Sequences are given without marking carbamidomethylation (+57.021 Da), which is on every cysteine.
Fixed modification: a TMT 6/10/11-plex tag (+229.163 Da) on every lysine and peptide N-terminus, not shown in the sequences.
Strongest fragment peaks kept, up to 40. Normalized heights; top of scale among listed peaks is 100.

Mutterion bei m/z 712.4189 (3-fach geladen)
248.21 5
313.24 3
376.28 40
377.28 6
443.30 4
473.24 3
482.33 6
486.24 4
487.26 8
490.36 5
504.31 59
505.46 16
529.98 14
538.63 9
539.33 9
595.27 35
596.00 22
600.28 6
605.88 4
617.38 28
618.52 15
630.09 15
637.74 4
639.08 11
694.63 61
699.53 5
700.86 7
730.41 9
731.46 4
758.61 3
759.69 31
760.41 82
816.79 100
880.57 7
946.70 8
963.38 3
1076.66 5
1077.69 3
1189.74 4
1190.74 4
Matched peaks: 376.28 [y1 +K], 504.31 [y2 +Q], 617.38 [y3 +I], 730.41 [y4 +L], 946.70 [y6 +SQ(+0.98)], 637.74 [y9^2+ +TLI], 759.69 [y11^2+ +ED], 963.38 [b7], 482.33 [b7^2+], 1076.66 [b8 +L], 538.63 [b8^2+], 1189.74 [b9 +I], 595.27 [b9^2+], 639.08 [b10^2+ +S], 760.41 [b12^2+ +Q(+0.98)L], 816.79 [b13^2+ +I], 486.24 [y2-18], 487.26 [y2-17], 473.24 [b7-18^2+], 529.98 [b8-18^2+], 630.09 [b10-18^2+], 694.63 [b11-18^2+ or y10^2+], 505.46 [y2 isotope], 731.46 [y4 isotope], 1077.69 [b8 isotope], 1190.74 [b9 isotope]
Candidate: FAVAEDTLISQ(+0.98)LIQK, probability 85%
Mods: deamidation on Q11
Monoisotopic mass: 2134.2291 Da
Share of listed intensity explained: 85%
Species: Paratrimastix pyriformis
Precursor neutral mass: 2134.235 Da
Order not shown by the fragments: F1-A4, E5-D6

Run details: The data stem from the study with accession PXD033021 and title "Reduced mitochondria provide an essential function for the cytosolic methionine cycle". Sample from Paratrimastix pyriformis. Sample details: material: cells; tmt channels: differential centrifugation subcellular fractions (LOPIT). The protein sample was treated with trypsin for digestion. Instrument = Orbitrap Fusion; fragmentation = CID. Fragment tolerance: 0.5 m/z.